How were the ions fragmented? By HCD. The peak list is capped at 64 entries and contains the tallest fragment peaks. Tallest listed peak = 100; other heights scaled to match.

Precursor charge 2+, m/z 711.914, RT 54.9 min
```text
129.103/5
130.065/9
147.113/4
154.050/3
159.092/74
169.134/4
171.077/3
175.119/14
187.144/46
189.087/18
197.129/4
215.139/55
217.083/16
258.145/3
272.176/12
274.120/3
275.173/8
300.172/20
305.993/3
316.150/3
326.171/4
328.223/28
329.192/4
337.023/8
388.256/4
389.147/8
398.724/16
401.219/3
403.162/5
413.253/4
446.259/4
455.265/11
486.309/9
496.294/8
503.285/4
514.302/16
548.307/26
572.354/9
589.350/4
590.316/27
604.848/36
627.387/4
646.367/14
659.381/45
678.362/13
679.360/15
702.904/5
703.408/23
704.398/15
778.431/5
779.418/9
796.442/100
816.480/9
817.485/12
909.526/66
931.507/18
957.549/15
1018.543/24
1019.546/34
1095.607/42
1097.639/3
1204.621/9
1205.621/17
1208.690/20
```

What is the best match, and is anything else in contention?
{"TILWLHSNVLAR": "near certain"}

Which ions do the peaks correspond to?
175.119 → y1
572.354 → y5
659.381 → y6
796.442 → y7
398.724 → y7 2+
909.526 → y8
455.265 → y8 2+
1095.607 → y9
548.307 → y9 2+
1208.690 → y10
604.848 → y10 2+
215.139 → b2
328.223 → b3
514.302 → b4
627.387 → b5
778.431 → y7-H2O
779.418 → y7-NH3
446.259 → y8-H2O 2+
197.129 → b2-H2O
496.294 → b4-H2O
187.144 → a2
486.309 → a4
702.904 → precursor-H2O 2+
703.408 → precursor-NH3 2+
272.176 → int LW-CO
300.172 → int LW
413.253 → int ILW
159.092 → Imm-W

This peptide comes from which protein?
Reticulon-4 receptor (RTN4R, Q9BZR6), residues 84 to 95.

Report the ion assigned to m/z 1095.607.
m/z 1095.607 corresponds to y9, i.e. the last 9 residues (WLHSNVLAR), charge 1+.

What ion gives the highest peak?
The peak at m/z 796.442 is assigned to y7, which represents the last 7 residues (HSNVLAR), charge 1+.

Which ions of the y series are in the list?
y1, y5, y6, y7, y8, y9 and y10.